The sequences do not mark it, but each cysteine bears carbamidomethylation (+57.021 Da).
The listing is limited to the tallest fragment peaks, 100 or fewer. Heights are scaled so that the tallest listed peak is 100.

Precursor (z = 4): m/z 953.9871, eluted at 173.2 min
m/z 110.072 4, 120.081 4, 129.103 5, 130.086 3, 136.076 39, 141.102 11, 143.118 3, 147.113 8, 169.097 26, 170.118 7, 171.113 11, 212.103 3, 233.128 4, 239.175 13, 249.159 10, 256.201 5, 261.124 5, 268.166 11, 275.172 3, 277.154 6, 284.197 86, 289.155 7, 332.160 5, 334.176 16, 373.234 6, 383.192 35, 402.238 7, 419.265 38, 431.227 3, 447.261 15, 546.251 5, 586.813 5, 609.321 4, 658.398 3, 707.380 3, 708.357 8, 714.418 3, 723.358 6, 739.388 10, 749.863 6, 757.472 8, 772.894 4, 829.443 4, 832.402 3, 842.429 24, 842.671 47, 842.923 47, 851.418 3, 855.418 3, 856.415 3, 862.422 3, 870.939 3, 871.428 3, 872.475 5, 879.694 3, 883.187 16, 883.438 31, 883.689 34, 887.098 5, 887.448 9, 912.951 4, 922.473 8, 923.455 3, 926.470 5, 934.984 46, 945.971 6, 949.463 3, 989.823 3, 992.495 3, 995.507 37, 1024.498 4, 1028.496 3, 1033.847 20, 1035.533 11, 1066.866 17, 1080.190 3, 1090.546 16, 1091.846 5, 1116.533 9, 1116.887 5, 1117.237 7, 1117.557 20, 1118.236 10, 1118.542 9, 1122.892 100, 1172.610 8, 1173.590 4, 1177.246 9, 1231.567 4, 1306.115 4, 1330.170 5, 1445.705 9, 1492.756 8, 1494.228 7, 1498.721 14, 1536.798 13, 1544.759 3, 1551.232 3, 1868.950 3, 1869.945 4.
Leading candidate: LGIYPAVDPLDSTSRIMDPNIVGSEHYDVARGVQK, firm, 99%
Molecular formula: C167H266N46O54S | Precursor mass error: -0.3 ppm | Matched intensity: 65% | Cleavages seen: 17 of 34 | Protein: ATP synthase F(1) complex subunit beta, mitochondrial (ATP5F1B, P06576) | Position in protein: 392-426 | Precursor neutral mass: 3811.919 Da
Peaks accounted for: y1 at 147.113; y2 at 275.172; y6 at 658.398; y7 at 757.472; y10 at 1172.610; y10 2+ at 586.813; y13 at 1445.705; y13 2+ at 723.358; y14 at 1544.759; y14 2+ at 772.894; y17 at 1868.950; y17 2+ at 934.984; y18 2+ at 992.495; y24 2+ at 1330.170; y27 2+ at 1492.756; y27 3+ at 995.507; y28 3+ at 1033.847; y29 3+ at 1066.866; y30 3+ at 1090.546; y31 3+ at 1122.892; y32 3+ at 1177.246; y32 4+ at 883.187; b2 at 171.113; b3 at 284.197; b4 at 447.261; b7 at 714.418; b8 at 829.443; y1-H2O at 129.103; y1-NH3 at 130.086; y17-NH3 2+ at 926.470; a2 at 143.118; a3 at 256.201; a4 at 419.265; internal-PA-CO at 141.102; internal-PA at 169.097; internal-PN at 212.103; internal-YP-CO at 233.128; internal-IY-CO at 249.159; internal-YP at 261.124; internal-PAV at 268.166; internal-IY at 277.154; internal-YPA at 332.160; internal-GIY at 334.176; internal-PAVD at 383.192; internal-GIYP at 431.227; imm(H) at 110.072; imm(Y) at 136.076; y32 4+ isotope at 883.438; y32 4+ 2nd isotope at 883.689; y17 isotope at 1869.945

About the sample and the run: The biological material was derived from Homo sapiens. Sample conditions: method: Q Exactive, LC-MS/MS. Fragmented using HCD.